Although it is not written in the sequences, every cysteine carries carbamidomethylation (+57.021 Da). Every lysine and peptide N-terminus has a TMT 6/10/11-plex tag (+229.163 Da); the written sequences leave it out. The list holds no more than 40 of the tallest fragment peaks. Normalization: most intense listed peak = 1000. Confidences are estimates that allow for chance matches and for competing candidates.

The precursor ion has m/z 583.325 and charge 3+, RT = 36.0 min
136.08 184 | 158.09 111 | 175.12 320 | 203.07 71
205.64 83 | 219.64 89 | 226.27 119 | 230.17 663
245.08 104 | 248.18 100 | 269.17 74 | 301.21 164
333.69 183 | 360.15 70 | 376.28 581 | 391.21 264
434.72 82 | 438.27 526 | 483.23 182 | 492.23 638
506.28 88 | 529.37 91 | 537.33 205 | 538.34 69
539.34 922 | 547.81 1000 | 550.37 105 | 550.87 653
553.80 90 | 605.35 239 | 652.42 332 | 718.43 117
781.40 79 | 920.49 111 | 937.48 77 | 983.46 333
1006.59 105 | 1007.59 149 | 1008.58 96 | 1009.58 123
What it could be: {"AHVEDSDLIYK": 0.99}
Modifications: only the fixed ones | Calculated mass: 1746.9558 Da | Backbone bonds with an ion: 10 of 10 | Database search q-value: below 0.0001 | Species: Homo sapiens | Observed mass: 1746.953 Da | Order not fixed by the main ion series: none
Fragment matches:
136.08: Y immonium
203.07: int(DS)
219.64: b2++
230.17: whole tag
245.08: int(ED)
269.17: b3++
301.21: b1
333.69: b4++
376.28: y1
391.21: b5++
434.72: b6++
438.27: b2
483.23: b7-H2O++
492.23: b7++
537.33: b3
539.34: y2
652.42: y3
781.40: b5
983.46: b7

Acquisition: Taxon: Homo sapiens. Sample conditions: strain: SaOS-2; material: osteosarcoma cells; tmt mix: MST4 overexpression and empty vector control, three replicates each. Proteolytic enzyme: trypsin. The spectra come from Orbitrap Fusion, and fragmentation was by HCD.